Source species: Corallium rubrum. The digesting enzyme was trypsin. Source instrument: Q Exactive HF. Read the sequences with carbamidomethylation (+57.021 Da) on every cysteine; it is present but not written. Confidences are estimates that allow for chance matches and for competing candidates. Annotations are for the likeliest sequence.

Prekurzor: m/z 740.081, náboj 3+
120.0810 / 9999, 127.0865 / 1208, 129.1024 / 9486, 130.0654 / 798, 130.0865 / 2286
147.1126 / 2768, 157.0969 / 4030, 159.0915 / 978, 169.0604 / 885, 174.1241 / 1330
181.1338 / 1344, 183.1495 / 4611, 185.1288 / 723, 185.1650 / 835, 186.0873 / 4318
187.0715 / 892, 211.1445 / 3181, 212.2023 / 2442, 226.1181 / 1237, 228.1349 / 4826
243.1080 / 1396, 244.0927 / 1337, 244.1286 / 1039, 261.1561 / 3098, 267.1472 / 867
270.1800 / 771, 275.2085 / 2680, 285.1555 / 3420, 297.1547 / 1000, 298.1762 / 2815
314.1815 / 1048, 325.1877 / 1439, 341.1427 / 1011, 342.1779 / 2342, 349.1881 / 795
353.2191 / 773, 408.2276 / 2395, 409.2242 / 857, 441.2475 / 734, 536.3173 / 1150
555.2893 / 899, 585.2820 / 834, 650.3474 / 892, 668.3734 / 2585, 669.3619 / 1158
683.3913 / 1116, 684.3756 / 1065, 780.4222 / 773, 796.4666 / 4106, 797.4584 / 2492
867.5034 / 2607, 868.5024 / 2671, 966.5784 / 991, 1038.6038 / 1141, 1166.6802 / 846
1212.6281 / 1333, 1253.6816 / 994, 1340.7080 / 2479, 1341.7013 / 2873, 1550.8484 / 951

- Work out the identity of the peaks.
  imm. F at 120.0810, a2 at 129.1024, y1-NH3 at 130.0865, y1 at 147.1126, b2 at 157.0969, internal PL-CO at 183.1495, internal AL at 185.1288, internal GQ at 186.0873, internal PL at 211.1445, internal IN at 228.1349, internal GQG at 243.1080, b3-H2O at 267.1472, internal GVI at 270.1800, y2 at 275.2085, b3 at 285.1555, internal PLS at 298.1762, a4 at 314.1815, internal INP at 325.1877, b4 at 342.1779, internal LFF at 408.2276, b5 at 441.2475, y4 at 536.3173, b7 at 668.3734, y5 at 683.3913, y6 at 796.4666, y7 at 867.5034, y7 isotope at 868.5024, y8 at 966.5784, y11 at 1253.6816, y12 at 1340.7080, y12 isotope at 1341.7013, y14 at 1550.8484

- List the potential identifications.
  VGQGVINPLSSEAVALFFNKK
Estimated confidence: 0.99

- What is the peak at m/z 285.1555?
  m/z 285.1555 is due to b3, that is, the first 3 residues (VGQ), charge 1+.

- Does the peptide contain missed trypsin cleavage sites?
  1, C-terminal to K20.

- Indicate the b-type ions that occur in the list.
  b2, b3, b4, b5 and b7.

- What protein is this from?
  Scleritin (I1VRM5), residues 37 to 57.